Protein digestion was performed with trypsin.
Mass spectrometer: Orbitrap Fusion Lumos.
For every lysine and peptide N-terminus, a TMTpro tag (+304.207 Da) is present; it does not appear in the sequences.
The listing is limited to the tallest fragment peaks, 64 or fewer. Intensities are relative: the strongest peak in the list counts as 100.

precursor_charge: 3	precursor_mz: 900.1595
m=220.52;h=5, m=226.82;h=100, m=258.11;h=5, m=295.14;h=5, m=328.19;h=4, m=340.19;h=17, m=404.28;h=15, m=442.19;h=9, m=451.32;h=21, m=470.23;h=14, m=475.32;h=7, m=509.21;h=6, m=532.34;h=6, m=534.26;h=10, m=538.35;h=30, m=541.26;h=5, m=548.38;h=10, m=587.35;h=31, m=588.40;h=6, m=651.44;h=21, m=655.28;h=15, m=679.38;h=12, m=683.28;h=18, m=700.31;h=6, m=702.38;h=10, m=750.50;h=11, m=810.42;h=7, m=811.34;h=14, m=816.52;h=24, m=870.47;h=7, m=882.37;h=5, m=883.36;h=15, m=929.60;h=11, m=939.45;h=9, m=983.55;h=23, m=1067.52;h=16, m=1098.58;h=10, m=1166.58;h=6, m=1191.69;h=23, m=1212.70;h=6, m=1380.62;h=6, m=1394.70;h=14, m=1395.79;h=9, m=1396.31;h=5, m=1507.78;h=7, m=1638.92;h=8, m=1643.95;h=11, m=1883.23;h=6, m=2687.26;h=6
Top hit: INM[Oxidation]MEQVLDIPSQEVISK, 99%
Molecular formula: C105[13C]14H202N24[15N]4O37S2
Intensity explained: 35%
Bond coverage: 12 of 17
Precursor neutral mass: 2697.457 Da
Fragment annotation:
- 328.19: internal-VLD
- 442.19: internal-PSQE
- 451.32: y1
- 532.34: b2
- 538.35: y2
- 587.35: y8-H2O 2+
- 651.44: y3
- 679.38: b3
- 750.50: y4
- 810.42: b4
- 939.45: b5
- 1067.52: b6
- 1166.58: b7
- 1191.69: y8
- 1394.70: b9
- 1507.78: b10